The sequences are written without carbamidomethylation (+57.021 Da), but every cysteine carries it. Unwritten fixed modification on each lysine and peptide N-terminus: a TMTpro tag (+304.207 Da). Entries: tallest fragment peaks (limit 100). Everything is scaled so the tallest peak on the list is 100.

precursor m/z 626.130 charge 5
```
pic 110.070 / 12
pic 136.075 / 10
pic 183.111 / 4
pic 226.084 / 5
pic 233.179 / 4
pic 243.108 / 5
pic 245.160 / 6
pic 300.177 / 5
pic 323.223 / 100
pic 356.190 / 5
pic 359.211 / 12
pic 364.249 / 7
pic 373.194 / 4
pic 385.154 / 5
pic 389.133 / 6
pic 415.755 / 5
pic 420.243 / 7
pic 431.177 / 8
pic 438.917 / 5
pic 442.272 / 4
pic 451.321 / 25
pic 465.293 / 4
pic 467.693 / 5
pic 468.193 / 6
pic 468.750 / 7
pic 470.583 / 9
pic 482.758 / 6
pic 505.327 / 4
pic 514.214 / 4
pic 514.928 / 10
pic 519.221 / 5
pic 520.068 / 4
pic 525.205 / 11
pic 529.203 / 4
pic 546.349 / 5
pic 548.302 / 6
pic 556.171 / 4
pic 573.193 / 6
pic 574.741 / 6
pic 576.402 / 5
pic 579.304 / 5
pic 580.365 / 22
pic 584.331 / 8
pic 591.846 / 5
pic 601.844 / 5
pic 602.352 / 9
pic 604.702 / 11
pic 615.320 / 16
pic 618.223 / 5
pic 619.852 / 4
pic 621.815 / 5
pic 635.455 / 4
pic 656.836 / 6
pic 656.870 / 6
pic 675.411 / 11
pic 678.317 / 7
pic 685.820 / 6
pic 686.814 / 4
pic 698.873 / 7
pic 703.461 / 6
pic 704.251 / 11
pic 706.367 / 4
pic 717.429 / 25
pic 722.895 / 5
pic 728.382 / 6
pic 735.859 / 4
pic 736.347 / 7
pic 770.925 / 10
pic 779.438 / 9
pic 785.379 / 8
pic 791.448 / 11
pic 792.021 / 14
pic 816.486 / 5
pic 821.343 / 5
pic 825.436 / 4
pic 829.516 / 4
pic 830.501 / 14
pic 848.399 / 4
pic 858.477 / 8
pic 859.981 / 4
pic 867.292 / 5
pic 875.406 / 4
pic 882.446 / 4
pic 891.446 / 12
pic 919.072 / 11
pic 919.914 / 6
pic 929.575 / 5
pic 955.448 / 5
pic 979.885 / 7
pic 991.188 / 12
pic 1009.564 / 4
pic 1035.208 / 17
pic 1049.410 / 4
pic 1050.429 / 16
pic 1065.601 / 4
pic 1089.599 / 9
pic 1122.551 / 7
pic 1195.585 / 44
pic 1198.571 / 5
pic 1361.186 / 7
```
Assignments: 451.321 is y1 +K | 580.365 is y2 +E | 717.429 is y3 +H | 359.211 is y3++ | 830.501 is y4 +L | 415.755 is y4++ | 929.575 is y5 +V | 465.293 is y5++ | 1089.599 is y6 +C | 601.844 is y7++ +L | 722.895 is y9++ +NQ | 779.438 is y10++ +L | 656.870 is y8-H2O++ | 770.925 is y10-NH3++ | 875.406 is b5-H2O | 356.190 is internal-LNQ | 573.193 is internal-PCAED | 110.070 is imm H | 136.075 is imm Y
Proposed sequence: MPCAEDYLSVVLNQLCVLHEK (probable)
Mods: only the fixed ones
Elemental formula: C125[13C]14H226N30[15N]4O40S3
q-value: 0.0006
Species: Homo sapiens
Measured neutral mass: 3125.614 Da
Residues whose order the peaks leave open: M1-V11, N13-Q14

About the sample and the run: The sample was obtained from Homo sapiens. Experimental condition: run type: fraction series; material: spinal cord tissue; extract: high-pH reversed-phase peptide fraction; fraction: 25. Proteolysis was carried out with trypsin. The mass spectrometer used was Orbitrap Astral, with HCD as the fragmentation method.